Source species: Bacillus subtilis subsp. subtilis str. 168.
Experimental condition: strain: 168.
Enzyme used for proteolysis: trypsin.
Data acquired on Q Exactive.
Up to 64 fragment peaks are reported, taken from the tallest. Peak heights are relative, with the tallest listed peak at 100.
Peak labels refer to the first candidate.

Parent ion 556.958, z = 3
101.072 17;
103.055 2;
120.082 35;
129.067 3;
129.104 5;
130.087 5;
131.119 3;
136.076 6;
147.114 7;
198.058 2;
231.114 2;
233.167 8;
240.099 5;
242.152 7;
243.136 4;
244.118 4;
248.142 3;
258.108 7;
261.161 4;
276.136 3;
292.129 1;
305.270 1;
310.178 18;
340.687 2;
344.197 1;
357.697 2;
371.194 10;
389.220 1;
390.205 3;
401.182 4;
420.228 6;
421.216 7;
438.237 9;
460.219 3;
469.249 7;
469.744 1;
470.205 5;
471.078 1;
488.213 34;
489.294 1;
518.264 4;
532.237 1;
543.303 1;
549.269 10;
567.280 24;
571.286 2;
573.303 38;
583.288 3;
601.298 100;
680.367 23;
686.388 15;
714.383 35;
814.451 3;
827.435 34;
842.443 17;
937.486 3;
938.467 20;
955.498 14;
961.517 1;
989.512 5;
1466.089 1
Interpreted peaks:
mz,ion
101.07,imm(Q)
120.08,imm(F)
129.10,y1-H2O
130.09,y1-NH3
136.08,imm(Y)
147.11,y1
233.17,int. FI-CO
242.15,int. IQ
243.14,int. IE
248.14,int. QF-CO
261.16,int. FI
276.14,int. QF
292.13,int. QY
310.18,y2
340.69,y5^2+
357.70,b6^2+
371.19,int. IEQ
389.22,int. IQF
390.21,int. FIE
401.18,b3
420.23,y3-H2O
421.22,y3-NH3
438.24,y3
460.22,a4
469.25,y7-H2O^2+
470.21,b4-H2O
488.21,b4
518.26,int. QFIE
549.27,y4-H2O
567.28,y4
573.30,a5
583.29,b5-H2O
601.30,b5
680.37,y5
686.39,a6
714.38,b6
814.45,a7
827.44,y6
842.44,b7
937.49,y7-H2O
938.47,y7-NH3
955.50,y7
961.52,a8
989.51,b8
Leading candidate: RDESIIQFIEQYK
Assignment confidence: secure
Modified residues: none
Protein match: Glutamate--tRNA ligase (gltX, P22250)
Position in protein: 256-268
Measured neutral mass: 1667.852 Da
Residues the ladder does not order: R1-E3